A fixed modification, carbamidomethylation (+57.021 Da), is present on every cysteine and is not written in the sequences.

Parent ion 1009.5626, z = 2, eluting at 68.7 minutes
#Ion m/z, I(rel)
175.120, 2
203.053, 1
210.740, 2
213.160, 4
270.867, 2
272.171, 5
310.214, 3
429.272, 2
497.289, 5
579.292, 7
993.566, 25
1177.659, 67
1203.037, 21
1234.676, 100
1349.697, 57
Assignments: 175.120 (y1) | 213.160 (b2) | 272.171 (y2) | 497.289 (y9^2) | 993.566 (y9) | 1177.659 (y11) | 1234.676 (y12) | 1349.697 (y13)
Ranking: {"VLLTLEDGPSPPEVVTVPR": "90%"}
Modifications: none; Precursor mass error: +0.5 ppm; Explained intensity: 87%; Backbone bonds with an ion: 7 of 18; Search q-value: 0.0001; Protein: glutamate--tRNA ligase (CHLRE_11g467547v5, A8JF35); Location: 558-576; Precursor neutral mass: 2017.111 Da

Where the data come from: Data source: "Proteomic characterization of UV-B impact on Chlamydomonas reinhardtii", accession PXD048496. The biological material was derived from Chlamydomonas reinhardtii. Sample conditions: material: cells, membrane-enriched pellet; treatment: control (UV-B blocked); time: 16 h; medium: High Salt Medium. Peptides were produced with trypsin as the protease. The instrument used was Q Exactive HF.